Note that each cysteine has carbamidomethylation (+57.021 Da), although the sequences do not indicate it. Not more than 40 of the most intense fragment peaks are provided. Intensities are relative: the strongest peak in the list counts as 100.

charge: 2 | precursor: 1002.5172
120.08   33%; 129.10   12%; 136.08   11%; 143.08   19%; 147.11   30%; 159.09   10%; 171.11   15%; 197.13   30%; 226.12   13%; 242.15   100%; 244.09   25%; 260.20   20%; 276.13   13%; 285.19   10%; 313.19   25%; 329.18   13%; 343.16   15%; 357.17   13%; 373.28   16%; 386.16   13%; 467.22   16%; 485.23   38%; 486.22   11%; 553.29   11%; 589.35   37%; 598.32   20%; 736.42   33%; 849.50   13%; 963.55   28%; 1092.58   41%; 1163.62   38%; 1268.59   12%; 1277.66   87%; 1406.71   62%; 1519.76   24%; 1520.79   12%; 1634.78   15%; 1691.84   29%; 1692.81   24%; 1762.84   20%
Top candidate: AAVAGDLENAENLFSELIK
Confidence: 0.99
Modifications: none
Calculated monoisotopic mass: 2003.0211 Da
Mass error: -0.6 ppm
Cleavages seen: 15 of 18
Precursor neutral mass: 2003.020 Da
Ions assigned:
  147.11 y1
  260.20 y2
  373.28 y3
  589.35 y5
  736.42 y6
  849.50 y7
  963.55 y8
  1092.58 y9
  1163.62 y10
  1277.66 y11
  1406.71 y12
  1691.84 y15
  143.08 b2
  242.15 b3
  313.19 b4
  485.23 b6
  598.32 b7
  1268.59 b13
  129.10 y1-18
  467.22 b6-18
  285.19 a4
  171.11 internal-AV
  244.09 internal-EN
  343.16 internal-VAGD
  357.17 internal-LEN
  120.08 F immonium

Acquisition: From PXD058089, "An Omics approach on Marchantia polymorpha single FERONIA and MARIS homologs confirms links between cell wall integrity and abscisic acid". Sample source (organism): Marchantia polymorpha. Conditions of this sample: run type: fraction series; material: thallus with rhizoids; pooled conditions: Tak-1, Tak-2, Mpfer-1, Mpmri-1; extract: strong cation exchange fractionation; fraction: SCX fraction 6. Cleavage enzyme: trypsin. The spectra come from Q Exactive Plus, and fragmentation was by HCD.